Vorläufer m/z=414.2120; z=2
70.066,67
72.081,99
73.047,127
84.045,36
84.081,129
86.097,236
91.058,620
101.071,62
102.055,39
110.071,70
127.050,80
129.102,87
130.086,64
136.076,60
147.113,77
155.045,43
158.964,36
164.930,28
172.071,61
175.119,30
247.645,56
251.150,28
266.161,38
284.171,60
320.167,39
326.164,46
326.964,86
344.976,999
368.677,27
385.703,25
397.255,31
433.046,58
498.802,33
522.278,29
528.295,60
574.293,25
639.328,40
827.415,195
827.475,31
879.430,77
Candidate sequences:
1. GNQMLHK (firm, 99%)
Theoretical neutral mass: 826.4120 Da
Precursor error: -3.0 ppm
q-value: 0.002
Protein: ABC efflux transporter, FtsX-domain permease protein (NVIE_028560, A0A060HPR4)
Location: 225-231
Protein's organism: Nitrososphaera viennensis
Neutral mass: 826.409 Da
Peptide ends: one end was not made by the enzyme
Fragment ions:
86.097,imm L/I
827.415,precursor
84.081,imm K-NH3
129.102,y(1)-H2O
147.113,y(1)
110.071,imm H
130.086,y(1)-NH3
101.071,imm Q
172.071,b(2)
284.171,y(2)
528.295,y(4)
155.045,b(2)-NH3
639.328,y(5)-NH3
320.167,y(5)-NH3 2+
266.161,y(2)-H2O
84.045,imm Q-NH3
397.255,y(3)
385.703,y(6) 2+

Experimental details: organism=Nitrososphaera viennensis EN76. The study characterises the membrane protein complexes of the ammonia-oxidizing archaeon Nitrososphaera viennensis to determine the subunit composition of the ammonia monooxygenase (AMO) complex. Membrane proteins from bioreactor-grown cells were separated by blue native PAGE, and gel bands were analysed by proteomics. The main AMO band was further resolved by SDS-Tricine-PAGE, and an AmoC band was digested with trypsin, chymotrypsin or GluC to distinguish AmoC homologs. The digestion used trypsin. MS used: Q Exactive HF. Where isotope peaks gave a fragment's charge, it was converted to its singly charged m/z.